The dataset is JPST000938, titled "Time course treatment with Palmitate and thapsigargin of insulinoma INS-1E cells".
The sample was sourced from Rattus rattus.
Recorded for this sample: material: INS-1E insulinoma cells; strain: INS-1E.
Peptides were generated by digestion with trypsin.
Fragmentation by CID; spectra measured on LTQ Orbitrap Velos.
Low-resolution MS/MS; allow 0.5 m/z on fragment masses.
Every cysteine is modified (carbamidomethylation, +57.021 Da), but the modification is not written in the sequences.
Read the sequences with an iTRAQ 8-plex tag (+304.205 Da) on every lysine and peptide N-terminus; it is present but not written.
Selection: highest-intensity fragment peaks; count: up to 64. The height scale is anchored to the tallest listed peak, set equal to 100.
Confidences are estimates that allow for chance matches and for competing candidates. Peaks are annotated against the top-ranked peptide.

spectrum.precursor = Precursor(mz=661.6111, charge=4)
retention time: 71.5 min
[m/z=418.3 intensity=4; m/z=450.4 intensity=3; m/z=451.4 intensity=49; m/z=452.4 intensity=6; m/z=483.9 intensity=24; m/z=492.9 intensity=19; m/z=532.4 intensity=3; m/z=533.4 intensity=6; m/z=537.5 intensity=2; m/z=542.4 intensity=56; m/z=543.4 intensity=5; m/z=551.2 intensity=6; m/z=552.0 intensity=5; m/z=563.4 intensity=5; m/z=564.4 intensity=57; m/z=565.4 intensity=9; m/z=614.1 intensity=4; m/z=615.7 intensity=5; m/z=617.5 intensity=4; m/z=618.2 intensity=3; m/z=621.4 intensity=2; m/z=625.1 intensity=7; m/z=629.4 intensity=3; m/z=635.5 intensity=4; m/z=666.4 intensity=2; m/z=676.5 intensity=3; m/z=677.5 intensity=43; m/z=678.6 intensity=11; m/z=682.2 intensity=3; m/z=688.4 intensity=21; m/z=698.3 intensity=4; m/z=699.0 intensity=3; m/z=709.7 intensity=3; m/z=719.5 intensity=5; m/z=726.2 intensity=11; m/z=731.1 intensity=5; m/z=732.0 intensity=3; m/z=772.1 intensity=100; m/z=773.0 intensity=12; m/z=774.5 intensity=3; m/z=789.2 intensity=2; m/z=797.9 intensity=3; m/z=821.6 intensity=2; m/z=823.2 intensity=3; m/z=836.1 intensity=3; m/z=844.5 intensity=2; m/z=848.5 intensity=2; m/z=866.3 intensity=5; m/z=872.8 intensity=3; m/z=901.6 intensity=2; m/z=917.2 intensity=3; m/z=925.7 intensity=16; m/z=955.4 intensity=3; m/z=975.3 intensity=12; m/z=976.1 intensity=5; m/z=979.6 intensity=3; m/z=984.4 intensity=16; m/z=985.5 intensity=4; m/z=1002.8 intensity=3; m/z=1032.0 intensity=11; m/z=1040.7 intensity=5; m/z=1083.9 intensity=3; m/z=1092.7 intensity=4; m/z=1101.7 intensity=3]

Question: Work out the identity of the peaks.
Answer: 418.3 (b1) | 451.4 (y1) | 452.4 (y1+i) | 532.4 (b2) | 564.4 (y2) | 565.4 (y2+i) | 677.5 (y3) | 678.6 (y3+i) | 772.1 (y10(2+)) | 821.6 (y11(2+)) | 901.6 (b6) | 925.7 (b14-H2O(2+)) | 975.3 (b15-H2O(2+)) | 984.4 (b15(2+)) | 1032.0 (b16-H2O(2+) or b16-NH3(2+)) | 1101.7 (b8)

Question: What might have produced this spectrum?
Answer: LNNPGTTVFTEDCNVLLK
Probability: 0.99
Alternatives: none

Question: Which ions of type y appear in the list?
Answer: y1, y2, y3, y10 and y11.